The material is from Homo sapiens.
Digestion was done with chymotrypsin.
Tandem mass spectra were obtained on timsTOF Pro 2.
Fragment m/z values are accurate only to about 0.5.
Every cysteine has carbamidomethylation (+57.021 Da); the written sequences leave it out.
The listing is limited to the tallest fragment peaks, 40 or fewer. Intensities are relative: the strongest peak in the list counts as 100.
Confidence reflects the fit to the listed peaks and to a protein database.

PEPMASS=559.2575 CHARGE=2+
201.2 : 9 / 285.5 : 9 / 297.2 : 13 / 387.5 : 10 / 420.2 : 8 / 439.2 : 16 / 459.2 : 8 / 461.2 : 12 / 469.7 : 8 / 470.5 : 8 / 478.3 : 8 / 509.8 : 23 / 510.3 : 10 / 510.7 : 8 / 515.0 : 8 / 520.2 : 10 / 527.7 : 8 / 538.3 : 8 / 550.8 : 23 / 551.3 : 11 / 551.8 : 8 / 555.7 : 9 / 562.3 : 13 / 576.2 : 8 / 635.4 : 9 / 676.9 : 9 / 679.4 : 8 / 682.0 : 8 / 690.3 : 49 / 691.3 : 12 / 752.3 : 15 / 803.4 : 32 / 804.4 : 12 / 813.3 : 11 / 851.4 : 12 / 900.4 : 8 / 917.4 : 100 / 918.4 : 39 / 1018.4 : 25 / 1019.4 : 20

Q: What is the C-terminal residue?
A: Tyrosine, symbol Y.

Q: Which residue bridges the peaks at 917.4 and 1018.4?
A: The distance between the peaks is 101.0, which fits the residue mass of threonine (T), 101.0.

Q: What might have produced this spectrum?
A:
1. VTNINHPCY, confident

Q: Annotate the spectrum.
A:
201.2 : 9 b2 / 285.5 : 9 ? / 297.2 : 13 b3-H2O / 387.5 : 10 ? / 420.2 : 8 ? / 439.2 : 16 y3 / 459.2 : 8 y7^2 / 461.2 : 12 ? / 469.7 : 8 ? / 470.5 : 8 ? / 478.3 : 8 ? / 509.8 : 23 y8^2 / 510.3 : 10 ? / 510.7 : 8 ? / 515.0 : 8 ? / 520.2 : 10 ? / 527.7 : 8 ? / 538.3 : 8 ? / 550.8 : 23 ? / 551.3 : 11 ? / 551.8 : 8 ? / 555.7 : 9 ? / 562.3 : 13 ? / 576.2 : 8 y4 / 635.4 : 9 ? / 676.9 : 9 ? / 679.4 : 8 b6 / 682.0 : 8 ? / 690.3 : 49 y5 / 691.3 : 12 y5 M+1 / 752.3 : 15 ? / 803.4 : 32 y6 / 804.4 : 12 y6 M+1 / 813.3 : 11 ? / 851.4 : 12 ? / 900.4 : 8 y7-NH3 / 917.4 : 100 y7 / 918.4 : 39 y7 M+1 / 1018.4 : 25 y8 / 1019.4 : 20 y8 M+1

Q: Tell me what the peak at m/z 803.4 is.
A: Peak at m/z 803.4, assigned y6: the last 6 residues (INHPCY), charge 1+.